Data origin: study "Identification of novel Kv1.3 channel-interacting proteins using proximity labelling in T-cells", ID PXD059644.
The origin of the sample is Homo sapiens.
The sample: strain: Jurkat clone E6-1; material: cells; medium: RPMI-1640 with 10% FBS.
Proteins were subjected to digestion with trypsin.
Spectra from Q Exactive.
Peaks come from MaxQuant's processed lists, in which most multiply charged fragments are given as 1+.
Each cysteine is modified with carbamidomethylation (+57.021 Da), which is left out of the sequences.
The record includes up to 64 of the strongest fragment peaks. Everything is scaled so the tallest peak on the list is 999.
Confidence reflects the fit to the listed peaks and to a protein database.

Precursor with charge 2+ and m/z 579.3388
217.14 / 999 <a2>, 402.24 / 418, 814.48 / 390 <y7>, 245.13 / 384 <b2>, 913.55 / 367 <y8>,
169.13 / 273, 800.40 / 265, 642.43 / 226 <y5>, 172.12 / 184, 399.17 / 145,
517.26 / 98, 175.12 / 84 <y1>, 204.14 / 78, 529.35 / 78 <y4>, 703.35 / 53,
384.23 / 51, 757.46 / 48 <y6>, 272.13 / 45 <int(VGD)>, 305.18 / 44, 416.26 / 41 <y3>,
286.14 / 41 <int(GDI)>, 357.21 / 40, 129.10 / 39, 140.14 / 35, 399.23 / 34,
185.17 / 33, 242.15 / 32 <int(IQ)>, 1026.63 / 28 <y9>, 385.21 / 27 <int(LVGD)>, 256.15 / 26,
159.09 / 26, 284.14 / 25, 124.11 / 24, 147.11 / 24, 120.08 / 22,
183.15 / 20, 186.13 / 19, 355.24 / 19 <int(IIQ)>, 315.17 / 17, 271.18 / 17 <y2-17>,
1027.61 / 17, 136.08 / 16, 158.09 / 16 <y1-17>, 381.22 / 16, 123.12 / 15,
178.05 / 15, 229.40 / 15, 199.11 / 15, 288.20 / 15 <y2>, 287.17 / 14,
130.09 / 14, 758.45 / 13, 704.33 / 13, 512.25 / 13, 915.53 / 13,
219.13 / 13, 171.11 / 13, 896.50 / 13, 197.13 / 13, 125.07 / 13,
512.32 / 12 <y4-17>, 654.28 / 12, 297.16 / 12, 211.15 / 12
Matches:
- MLVGDIIQIR 99%
Mods: none | Formula: C51H92N14O14S | Monoisotopic mass: 1156.6638 Da | Precursor error: -0.7 ppm | Share of listed intensity explained: 56% | Backbone bonds with an ion: 9 of 9 | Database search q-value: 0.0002 | Measured neutral mass: 1156.663 Da | Order not fixed by the main ion series: none